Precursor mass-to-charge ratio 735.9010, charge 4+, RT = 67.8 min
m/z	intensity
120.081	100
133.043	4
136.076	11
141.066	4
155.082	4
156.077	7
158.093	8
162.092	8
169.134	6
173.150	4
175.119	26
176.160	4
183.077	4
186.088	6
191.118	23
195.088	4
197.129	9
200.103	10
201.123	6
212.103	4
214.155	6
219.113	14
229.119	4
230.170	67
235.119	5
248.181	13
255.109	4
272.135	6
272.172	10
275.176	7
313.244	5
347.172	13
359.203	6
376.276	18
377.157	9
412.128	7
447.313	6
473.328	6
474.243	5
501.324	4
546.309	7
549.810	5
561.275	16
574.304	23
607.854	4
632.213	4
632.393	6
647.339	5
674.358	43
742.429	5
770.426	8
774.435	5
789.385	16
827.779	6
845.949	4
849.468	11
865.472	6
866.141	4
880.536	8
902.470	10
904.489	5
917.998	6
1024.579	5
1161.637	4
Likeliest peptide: FAQLC(cam)EK(tmt)HGILRENIIDLSNANR
Estimated confidence: very strong, 99%
PTMs: carbamidomethylation on C5 and a TMT 6/10/11-plex tag on K7 | Intensity explained: 61% | Precursor neutral mass: 2939.575 Da
What each peak is: imm(F) (120.081) | imm(C(cam)) (133.043) | y1-NH3 (158.093) | y1 (175.119) | int NA (186.088) | a2 (191.118) | int HG (195.088) | int AQ (200.103) | int LS (201.123) | b2 (219.113) | int ID (229.119) | cleaved tag (230.170) | y2-NH3 (272.135) | b3 (347.172) | y4 (474.243) | y5 (561.275) | int C(cam)EK(tmt) (647.339) | y6 (674.358) | y18+++ (774.435) | y7 (789.385) | y19+++ (827.779) | y15++ (849.468) | y20+++ (865.472) | y8 (902.470) | y16++ (917.998)

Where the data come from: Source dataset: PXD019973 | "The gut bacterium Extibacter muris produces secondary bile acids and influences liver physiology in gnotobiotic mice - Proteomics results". The specimen is from Mus musculus. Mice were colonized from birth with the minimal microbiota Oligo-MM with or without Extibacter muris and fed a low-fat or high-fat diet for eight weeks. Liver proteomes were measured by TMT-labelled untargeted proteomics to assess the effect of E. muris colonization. Experimental condition: material: liver. Cleavage enzyme: trypsin. The mass spectrometer was Q Exactive HF.